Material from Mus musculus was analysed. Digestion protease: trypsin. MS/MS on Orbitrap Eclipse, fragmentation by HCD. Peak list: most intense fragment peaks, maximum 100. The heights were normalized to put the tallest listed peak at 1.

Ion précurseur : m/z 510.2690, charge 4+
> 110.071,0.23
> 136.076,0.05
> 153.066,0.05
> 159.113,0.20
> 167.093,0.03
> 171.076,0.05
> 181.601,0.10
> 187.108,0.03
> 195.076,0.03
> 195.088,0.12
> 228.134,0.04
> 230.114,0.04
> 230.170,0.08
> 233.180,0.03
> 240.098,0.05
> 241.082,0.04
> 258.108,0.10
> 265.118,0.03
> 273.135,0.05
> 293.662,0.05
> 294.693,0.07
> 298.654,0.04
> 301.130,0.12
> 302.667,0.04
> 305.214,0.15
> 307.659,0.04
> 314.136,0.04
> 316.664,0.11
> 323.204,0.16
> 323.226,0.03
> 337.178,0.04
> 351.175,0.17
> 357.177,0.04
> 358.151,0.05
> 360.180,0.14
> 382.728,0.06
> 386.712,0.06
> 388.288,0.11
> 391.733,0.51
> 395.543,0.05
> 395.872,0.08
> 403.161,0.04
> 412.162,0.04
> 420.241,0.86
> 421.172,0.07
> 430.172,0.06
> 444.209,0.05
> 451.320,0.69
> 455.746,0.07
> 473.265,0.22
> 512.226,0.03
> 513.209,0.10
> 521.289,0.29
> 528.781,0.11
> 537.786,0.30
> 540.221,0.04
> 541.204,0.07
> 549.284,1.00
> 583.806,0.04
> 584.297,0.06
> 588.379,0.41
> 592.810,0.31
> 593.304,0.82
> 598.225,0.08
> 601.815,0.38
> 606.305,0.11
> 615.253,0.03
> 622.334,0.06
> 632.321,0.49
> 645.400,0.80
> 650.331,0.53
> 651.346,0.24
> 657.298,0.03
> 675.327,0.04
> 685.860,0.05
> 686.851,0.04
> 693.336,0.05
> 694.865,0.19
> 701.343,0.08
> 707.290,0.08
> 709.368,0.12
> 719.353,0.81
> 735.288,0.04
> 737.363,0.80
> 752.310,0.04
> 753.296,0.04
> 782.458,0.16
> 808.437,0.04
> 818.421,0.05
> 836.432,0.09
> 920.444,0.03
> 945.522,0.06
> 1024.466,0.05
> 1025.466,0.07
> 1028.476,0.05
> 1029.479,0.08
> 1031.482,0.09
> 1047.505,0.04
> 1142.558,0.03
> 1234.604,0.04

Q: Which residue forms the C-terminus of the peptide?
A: Lysine, K.

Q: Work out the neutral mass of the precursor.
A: Using (m/z − 1.00728) × 4, the mass is 2037.047 Da.

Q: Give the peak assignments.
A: 549.28 is b2 | 420.24 is b1 | 593.30 is y7-NH3++ | 719.35 is b4-H2O | 645.40 is y3 | 737.36 is b4 | 451.32 is y1 | 650.33 is b3 | 391.73 is y4++ | 632.32 is b3-H2O | 588.38 is y2 | 601.82 is y7++ | 592.81 is y7-H2O++ | 537.79 is y6++ | 521.29 is a2 | 651.35 is y8++ | 110.07 is Imm-H | 473.27 is y5++ | 159.11 is int SV-CO | 694.87 is y9++ | 323.20 is y3++ | 782.46 is y4 | 305.21 is whole tag | 709.37 is a4 | 195.09 is int HG | 301.13 is int YH | 528.78 is y6-H2O++ | 258.11 is int QE | 836.43 is b5 | 294.69 is y2++ | 421.17 is int QEY | 945.52 is y5 | 430.17 is int EYH | 622.33 is a3 | 273.14 is int YH-CO | 444.21 is int SVQE | 136.08 is Imm-Y | 818.42 is b5-H2O | 240.10 is int QE-H2O | 358.15 is int YHG | 685.86 is y9-H2O++ | 403.16 is int QEY-H2O | 357.18 is int VQE | 412.16 is int EYH-H2O | 228.13 is int VQ | 230.11 is int QE-CO | 808.44 is a5 | 167.09 is int HG-CO | 187.11 is int SV

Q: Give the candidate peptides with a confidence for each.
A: [TMTpro]-DETSVQEYHGHK[TMTpro], 0.99

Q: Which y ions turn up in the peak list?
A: y1, y2, y3, y4, y5, y6, y7, y8 and y9.

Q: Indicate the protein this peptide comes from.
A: Prolyl endopeptidase (Prep, Q9QUR6), residues 12 to 23.

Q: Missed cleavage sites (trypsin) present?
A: No site was missed.

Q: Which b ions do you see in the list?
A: b1, b2, b3, b4 and b5.